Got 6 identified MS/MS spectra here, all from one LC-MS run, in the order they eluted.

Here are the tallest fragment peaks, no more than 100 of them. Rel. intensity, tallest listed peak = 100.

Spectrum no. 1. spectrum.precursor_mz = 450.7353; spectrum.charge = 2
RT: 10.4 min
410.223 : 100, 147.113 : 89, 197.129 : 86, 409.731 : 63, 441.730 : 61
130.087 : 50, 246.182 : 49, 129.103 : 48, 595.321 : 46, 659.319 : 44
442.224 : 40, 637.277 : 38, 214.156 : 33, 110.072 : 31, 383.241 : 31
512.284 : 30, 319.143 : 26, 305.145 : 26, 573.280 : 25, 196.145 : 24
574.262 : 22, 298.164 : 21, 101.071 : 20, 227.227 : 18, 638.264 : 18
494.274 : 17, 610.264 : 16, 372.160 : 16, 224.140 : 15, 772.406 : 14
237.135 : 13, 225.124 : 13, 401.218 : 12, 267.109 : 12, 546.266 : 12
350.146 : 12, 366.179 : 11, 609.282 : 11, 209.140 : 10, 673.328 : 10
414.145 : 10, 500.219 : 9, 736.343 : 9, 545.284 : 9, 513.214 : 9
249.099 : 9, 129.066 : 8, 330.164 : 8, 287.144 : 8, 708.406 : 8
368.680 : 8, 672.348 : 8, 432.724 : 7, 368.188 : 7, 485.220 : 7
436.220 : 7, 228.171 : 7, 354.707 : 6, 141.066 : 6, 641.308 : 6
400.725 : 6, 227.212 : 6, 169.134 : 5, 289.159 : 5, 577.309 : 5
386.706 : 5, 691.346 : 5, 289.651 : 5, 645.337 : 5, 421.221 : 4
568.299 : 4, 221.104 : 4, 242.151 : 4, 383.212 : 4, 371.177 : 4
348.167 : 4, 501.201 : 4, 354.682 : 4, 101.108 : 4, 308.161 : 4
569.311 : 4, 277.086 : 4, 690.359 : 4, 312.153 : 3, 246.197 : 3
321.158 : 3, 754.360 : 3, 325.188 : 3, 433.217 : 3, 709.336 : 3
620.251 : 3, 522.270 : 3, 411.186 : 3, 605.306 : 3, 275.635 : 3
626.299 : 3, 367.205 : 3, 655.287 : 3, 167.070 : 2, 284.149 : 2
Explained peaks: 101.07 a1 | 101.11 imm K | 110.07 imm H | 129.10 y1-H2O | 130.09 y1-NH3 | 147.11 y1 | 209.14 int. HV-CO | 214.16 a2 | 224.14 b2-H2O | 225.12 b2-NH3 | 228.17 y2-H2O | 237.14 int. HV | 242.15 b2 | 246.18 y2 | 249.10 int. EH-H2O | 267.11 int. EH | 277.09 int. M[+15.9949]E | 298.16 y5-CH4SO^2 | 319.14 b5-H2O^2 | 321.16 y5-H2O^2 | 325.19 b3-CH4SO | 330.16 y5^2 | 348.17 int. EHV-H2O | 354.71 y6-CH4SO^2 | 366.18 int. EHV | 368.68 b6-H2O^2 | 371.18 b3-H2O | 372.16 b3-NH3 | 383.24 y3 | 386.71 y6^2 | 414.15 int. M[+15.9949]EH | 441.73 parent-H2O^2 | 442.22 parent-NH3^2 | 494.27 y4-H2O | 500.22 b4-H2O | 501.20 b4-NH3 | 512.28 y4 | 513.21 int. M[+15.9949]EHV | 595.32 y5-CH4SO | 637.28 b5-H2O | 638.26 b5-NH3 | 641.31 y5-H2O | 655.29 b5 | 659.32 y5 | 690.36 b6-CH4SO | 708.41 y6-CH4SO | 736.34 b6-H2O | 754.36 b6 | 772.41 y6
Sequences that fit:
1. QLM[+15.9949]EHVK: confident
PTMs: oxidation on M3; Molecular formula: C38H65N11O12S; Explained intensity: 60%; Backbone bonds with an ion: 6 of 6

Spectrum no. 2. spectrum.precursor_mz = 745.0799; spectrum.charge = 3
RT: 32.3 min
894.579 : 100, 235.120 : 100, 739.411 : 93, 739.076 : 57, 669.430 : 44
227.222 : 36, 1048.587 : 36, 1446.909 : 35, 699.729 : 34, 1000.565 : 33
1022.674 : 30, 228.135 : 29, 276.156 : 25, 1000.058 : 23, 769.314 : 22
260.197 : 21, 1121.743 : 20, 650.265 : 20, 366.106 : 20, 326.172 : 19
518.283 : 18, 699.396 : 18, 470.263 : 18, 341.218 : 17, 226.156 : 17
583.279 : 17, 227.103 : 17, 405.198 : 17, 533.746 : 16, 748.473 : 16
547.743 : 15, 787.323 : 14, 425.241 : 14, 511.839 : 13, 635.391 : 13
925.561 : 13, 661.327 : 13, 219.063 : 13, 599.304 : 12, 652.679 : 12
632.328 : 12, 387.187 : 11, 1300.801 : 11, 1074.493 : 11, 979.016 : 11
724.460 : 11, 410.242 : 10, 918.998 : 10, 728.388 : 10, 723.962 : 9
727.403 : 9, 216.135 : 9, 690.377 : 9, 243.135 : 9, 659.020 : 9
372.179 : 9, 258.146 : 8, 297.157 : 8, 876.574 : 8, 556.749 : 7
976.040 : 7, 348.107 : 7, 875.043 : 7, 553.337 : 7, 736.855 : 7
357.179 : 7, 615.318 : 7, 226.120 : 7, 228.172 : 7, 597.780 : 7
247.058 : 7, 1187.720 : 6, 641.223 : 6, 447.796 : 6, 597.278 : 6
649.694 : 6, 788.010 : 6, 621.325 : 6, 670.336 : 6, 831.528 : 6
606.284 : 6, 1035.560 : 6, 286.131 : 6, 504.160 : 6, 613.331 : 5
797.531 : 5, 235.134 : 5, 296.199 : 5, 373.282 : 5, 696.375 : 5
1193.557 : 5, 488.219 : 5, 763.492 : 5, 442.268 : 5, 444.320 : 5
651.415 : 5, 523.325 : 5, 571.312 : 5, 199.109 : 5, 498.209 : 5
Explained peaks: 199.11 int. PE-CO | 216.14 int. SK | 219.06 int. PC[+45.9877]-CO | 226.12 int. PQ | 226.16 int. KP | 227.10 int. PE | 228.17 int. VK | 235.12 b2 | 247.06 int. PC[+45.9877] | 260.20 y2 | 297.16 int. PQA | 326.17 int. PEV | 348.11 int. PC[+45.9877]T | 366.11 b3-H2O | 373.28 y3 | 410.24 int. PQAL | 425.24 int. PEVV | 444.32 y4 | 447.80 y8^2 | 498.21 b9-H2O^2 | 511.84 y9^2 | 523.33 int. PQALL | 547.74 b10-H2O^2 | 553.34 int. PEVVK | 556.75 b10^2 | 597.28 b11-H2O^2 | 597.78 b11-H2O^2 isotope | 606.28 b11^2 | 635.39 int. PKPQAL | 641.22 b6-H2O | 650.27 int. PC[+45.9877]TSSK | 661.33 b12-H2O^2 | 669.43 y6 | 670.34 b12^2 | 699.40 y19^3 | 699.73 y19^3 isotope | 723.96 y13^2 | 724.46 y13^2 isotope | 739.08 parent-H2O^3 | 739.41 parent-NH3^3 | 769.31 b7-H2O | 787.32 b7 | 788.01 y14^2 | 797.53 y7 | 831.53 y15^2 | 875.04 y16^2 | 894.58 y8 | 925.56 y17^2 | 979.02 b18-NH3^2 | 1000.06 y18^2 | 1000.57 y18^2 isotope | 1022.67 y9 | 1035.56 b19-NH3^2 | 1048.59 y19^2 | 1121.74 y10 | 1193.56 b11-H2O | 1446.91 y13
Sequences that fit:
1. HPC[+45.9877]TSSKPEVVKPKPQALLK: probable

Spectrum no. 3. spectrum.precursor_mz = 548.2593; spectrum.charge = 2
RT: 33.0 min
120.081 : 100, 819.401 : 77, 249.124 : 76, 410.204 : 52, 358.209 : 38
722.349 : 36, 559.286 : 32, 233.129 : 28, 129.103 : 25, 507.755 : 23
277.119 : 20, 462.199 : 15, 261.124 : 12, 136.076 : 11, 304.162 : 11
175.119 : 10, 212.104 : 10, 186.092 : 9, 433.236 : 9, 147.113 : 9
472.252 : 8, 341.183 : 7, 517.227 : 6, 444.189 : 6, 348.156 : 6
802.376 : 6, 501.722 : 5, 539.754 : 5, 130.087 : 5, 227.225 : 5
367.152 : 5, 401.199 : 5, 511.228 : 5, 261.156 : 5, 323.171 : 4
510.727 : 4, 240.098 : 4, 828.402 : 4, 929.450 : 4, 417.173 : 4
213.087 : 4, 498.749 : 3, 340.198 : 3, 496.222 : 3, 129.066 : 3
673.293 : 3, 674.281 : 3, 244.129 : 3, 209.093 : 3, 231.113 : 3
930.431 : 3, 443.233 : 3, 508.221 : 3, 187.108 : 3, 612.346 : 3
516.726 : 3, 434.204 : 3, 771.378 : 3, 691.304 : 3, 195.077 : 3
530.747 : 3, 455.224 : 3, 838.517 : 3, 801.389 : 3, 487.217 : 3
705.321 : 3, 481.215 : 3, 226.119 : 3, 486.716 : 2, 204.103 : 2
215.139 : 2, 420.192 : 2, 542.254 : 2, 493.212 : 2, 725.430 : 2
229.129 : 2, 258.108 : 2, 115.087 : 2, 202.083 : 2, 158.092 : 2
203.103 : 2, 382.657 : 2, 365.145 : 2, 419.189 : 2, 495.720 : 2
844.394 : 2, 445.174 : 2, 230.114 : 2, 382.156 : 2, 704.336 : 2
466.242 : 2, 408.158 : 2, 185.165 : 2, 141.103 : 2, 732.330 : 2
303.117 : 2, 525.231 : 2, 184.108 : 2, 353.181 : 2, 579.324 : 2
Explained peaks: 120.08 imm F | 129.10 y1-H2O | 130.09 y1-NH3 | 136.08 imm Y | 147.11 y1 | 184.11 int. NP-CO | 202.08 int. SN | 212.10 int. NP | 233.13 int. PY-CO | 244.13 y2-NH3 | 249.12 a2 | 261.12 int. PY | 261.16 y2 | 277.12 b2 | 340.20 y3-H2O | 341.18 y3-NH3 | 348.16 int. PYS | 358.21 y3 | 365.15 int. YSN | 401.20 y7-H2O^2 | 410.20 y7^2 | 455.22 y4-NH3 | 462.20 int. PYSN | 472.25 y4 | 542.25 y5-NH3 | 559.29 y5 | 673.29 int. PYSNPN | 704.34 y6-H2O | 705.32 y6-NH3 | 722.35 y6 | 801.39 y7-H2O | 802.38 y7-NH3 | 819.40 y7 | 930.43 y8-H2O
Sequences that fit:
1. FEPYSNPNK: confident
PTMs: none; Molecular formula: C50H70N12O16; Explained intensity: 72%; Backbone bonds with an ion: 7 of 8

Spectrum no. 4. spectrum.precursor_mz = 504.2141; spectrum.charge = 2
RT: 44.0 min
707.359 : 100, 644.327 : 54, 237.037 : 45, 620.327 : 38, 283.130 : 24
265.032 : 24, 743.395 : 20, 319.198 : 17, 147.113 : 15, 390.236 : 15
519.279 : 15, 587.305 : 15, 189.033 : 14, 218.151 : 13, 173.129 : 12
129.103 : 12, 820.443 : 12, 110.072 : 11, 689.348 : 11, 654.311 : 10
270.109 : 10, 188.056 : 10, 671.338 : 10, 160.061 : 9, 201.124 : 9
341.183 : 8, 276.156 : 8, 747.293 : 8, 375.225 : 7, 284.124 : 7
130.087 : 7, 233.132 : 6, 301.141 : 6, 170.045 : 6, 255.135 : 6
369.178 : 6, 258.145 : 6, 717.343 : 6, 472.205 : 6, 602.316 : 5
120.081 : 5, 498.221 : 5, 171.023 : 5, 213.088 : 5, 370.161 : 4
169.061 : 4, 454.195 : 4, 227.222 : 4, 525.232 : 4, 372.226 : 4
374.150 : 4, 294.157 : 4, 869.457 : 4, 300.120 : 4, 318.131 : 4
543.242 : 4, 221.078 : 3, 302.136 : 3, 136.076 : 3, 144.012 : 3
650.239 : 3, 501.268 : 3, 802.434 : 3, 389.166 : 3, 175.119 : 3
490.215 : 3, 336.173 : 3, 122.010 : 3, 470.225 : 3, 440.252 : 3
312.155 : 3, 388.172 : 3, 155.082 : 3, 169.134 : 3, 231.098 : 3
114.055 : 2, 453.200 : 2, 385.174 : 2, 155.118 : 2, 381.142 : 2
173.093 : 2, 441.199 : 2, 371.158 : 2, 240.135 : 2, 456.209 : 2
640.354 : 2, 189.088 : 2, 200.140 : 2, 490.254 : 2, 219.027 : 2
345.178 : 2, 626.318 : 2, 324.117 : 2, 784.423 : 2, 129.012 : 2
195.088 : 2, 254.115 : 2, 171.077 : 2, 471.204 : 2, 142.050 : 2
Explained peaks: 129.10 y1-H2O | 130.09 y1-NH3 | 147.11 y1 | 237.04 a2 | 258.15 y2-H2O | 265.03 b2 | 270.11 int. GPD | 276.16 y2 | 294.16 y5^2 | 312.16 int. PDV | 369.18 int. VGPD | 375.23 y3 | 441.20 int. PDVE | 490.25 y4 | 587.31 y5 | 626.32 y6-H2O | 644.33 y6 | 743.40 y7
Sequences that fit:
1. DC[+45.9877]VGPDVEK: probable

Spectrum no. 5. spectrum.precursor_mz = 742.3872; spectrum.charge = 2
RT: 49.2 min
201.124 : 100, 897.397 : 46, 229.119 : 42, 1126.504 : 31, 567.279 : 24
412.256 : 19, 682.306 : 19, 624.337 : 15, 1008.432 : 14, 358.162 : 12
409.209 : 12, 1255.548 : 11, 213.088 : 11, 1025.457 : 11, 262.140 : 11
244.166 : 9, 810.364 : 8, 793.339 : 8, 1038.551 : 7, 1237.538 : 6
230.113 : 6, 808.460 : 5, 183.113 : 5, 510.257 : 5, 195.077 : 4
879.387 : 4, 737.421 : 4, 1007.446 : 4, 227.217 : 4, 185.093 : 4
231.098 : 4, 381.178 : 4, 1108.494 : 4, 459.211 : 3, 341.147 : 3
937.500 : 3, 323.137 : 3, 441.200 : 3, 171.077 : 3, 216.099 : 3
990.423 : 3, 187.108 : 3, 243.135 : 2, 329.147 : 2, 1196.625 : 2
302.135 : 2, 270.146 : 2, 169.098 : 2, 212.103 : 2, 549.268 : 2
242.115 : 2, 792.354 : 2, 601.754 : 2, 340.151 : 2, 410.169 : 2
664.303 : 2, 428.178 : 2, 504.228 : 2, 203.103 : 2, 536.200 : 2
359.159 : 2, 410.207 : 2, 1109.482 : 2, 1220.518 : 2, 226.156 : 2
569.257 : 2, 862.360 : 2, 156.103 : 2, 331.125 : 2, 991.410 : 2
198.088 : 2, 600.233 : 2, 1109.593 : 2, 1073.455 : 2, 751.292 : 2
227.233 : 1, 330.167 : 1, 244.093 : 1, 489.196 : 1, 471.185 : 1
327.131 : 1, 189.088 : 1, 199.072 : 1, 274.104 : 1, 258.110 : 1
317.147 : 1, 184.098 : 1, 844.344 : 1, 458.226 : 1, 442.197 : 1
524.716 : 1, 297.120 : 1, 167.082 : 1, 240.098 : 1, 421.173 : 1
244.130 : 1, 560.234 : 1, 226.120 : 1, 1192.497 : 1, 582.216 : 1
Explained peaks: 169.10 b2-H2O | 187.11 b2 | 226.16 y2-H2O | 244.17 y2 | 270.15 b3-H2O | 412.26 y4 | 510.26 y5-NH3 | 624.34 y6 | 737.42 y7 | 808.46 y8 | 937.50 y9 | 1038.55 y10 | 1109.59 y11 | 1196.63 y12
Sequences that fit:
1. VSTSATEAIPDPAPK: probable
PTMs: none; Molecular formula: C64H106N16O24; Explained intensity: 13%; Backbone bonds with an ion: 10 of 14

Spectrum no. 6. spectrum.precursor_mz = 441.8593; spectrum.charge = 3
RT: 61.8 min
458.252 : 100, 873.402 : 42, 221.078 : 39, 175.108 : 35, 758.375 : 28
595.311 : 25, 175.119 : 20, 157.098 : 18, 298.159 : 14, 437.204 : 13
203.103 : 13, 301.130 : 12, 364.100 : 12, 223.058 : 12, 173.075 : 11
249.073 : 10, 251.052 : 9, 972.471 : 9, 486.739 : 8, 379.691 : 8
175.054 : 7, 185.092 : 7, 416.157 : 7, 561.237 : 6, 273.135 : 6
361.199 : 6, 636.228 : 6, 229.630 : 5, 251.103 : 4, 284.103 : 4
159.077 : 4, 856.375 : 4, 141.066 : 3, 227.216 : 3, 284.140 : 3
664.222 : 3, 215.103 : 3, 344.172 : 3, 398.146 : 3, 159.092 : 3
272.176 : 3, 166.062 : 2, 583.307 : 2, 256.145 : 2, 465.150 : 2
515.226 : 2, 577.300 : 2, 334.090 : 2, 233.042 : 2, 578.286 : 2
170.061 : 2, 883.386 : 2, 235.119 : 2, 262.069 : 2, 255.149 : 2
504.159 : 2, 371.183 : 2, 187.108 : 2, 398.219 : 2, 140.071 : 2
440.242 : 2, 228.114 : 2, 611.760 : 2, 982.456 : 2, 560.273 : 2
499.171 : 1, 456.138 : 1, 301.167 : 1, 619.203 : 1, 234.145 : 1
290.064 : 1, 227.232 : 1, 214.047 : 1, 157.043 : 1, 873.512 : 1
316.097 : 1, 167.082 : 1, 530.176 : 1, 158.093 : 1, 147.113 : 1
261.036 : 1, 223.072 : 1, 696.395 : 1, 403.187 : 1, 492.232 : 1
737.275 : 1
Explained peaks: 158.09 y1-NH3 | 159.09 imm W | 175.11 a2 | 175.12 y1 | 185.09 b2-H2O | 187.11 int. VD-CO | 203.10 b2 | 215.10 int. VD | 221.08 int. C[+45.9877]V-CO | 223.06 int. TC[+45.9877]-CO | 229.63 y3^2 | 233.04 int. TC[+45.9877]-H2O | 235.12 int. HP | 249.07 int. C[+45.9877]V | 251.05 int. TC[+45.9877] | 256.15 int. PW-CO | 273.14 int. YH-CO | 284.14 int. PW | 298.16 y4^2 | 301.13 int. YH | 334.09 b3-H2O | 344.17 y2-NH3 | 361.20 y2 | 364.10 int. C[+45.9877]VD | 379.69 y5^2 | 416.16 int. DYH | 437.20 y6^2 | 440.24 y3-H2O | 458.25 y3 | 465.15 int. TC[+45.9877]VD | 486.74 y7^2 | 515.23 int. VDYH | 561.24 y8^2 | 577.30 y4-H2O | 578.29 y4-NH3 | 595.31 y4 | 611.76 y9^2 | 758.38 y5 | 856.38 y6-NH3 | 873.40 y6 | 972.47 y7
Sequences that fit:
1. TTC[+45.9877]VDYHPWR: probable

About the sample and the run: The sample was sourced from Danio rerio. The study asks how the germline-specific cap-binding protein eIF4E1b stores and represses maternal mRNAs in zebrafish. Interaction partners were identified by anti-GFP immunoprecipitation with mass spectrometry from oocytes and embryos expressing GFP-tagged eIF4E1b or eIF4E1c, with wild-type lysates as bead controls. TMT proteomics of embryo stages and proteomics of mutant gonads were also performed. Anti-GFP agarose immunoprecipitation from oocyte or embryo lysates, on-bead tryptic digestion; nanoLC (PepMap C18, 120 min gradient) on Orbitrap Exploris 480 or Orbitrap Eclipse with FAIMS, data-dependent acquisition. The proteins had been digested by trypsin. The technique used to fragment the peptides was HCD.